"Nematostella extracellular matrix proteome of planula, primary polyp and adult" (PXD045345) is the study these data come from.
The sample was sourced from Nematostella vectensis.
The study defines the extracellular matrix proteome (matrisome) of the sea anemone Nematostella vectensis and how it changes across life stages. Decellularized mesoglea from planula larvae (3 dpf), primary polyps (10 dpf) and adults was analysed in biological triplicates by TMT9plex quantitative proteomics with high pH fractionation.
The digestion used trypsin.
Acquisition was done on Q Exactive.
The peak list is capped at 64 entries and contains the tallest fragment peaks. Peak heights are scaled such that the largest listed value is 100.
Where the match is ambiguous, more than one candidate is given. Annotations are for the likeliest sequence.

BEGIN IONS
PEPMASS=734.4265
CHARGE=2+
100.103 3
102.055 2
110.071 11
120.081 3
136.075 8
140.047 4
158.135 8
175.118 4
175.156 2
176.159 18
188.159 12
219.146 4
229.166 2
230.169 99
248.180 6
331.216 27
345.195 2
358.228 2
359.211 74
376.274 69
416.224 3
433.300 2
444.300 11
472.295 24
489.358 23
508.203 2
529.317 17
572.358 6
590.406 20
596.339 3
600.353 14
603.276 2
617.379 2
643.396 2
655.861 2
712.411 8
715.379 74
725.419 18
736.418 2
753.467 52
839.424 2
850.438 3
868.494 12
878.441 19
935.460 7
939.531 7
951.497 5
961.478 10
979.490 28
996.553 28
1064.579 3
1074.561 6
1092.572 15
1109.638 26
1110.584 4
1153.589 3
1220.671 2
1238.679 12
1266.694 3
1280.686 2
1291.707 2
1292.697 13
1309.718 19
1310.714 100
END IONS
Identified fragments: 376.27 = y1; 489.36 = y2; 590.41 = y3; 753.47 = y4; 868.49 = y5; 939.53 = y6; 996.55 = y7; 1109.64 = y8; 359.21 = b1; 472.30 = b2; 529.32 = b3; 600.35 = b4; 715.38 = b5; 878.44 = b6; 979.49 = b7; 1092.57 = b8; 961.48 = b7-H2O; 1074.56 = b8-H2O; 331.22 = a1; 444.30 = a2; 572.36 = a4; 951.50 = a7; 1064.58 = a8; 725.42 = precursor-H2O++; 102.06 = E immonium; 136.08 = Y immonium; 230.17 = intact tag
Rank 1: [+229.1629]-ELGADYTIK[+229.1629]
How sure: high, 99%
Close rivals: none
PTMs: a TMT 6/10/11-plex tag on the N-terminus and a TMT 6/10/11-plex tag on K9; Calculated monoisotopic mass: 1466.8386 Da; Mass error: -0.1 ppm; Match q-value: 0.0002; Protein: Sorbitol dehydrogenase (NEMVEDRAFT_v1g193535, A7SU04); Protein positions: 177-185; Protein's organism: Nematostella vectensis; Observed mass: 1466.838 Da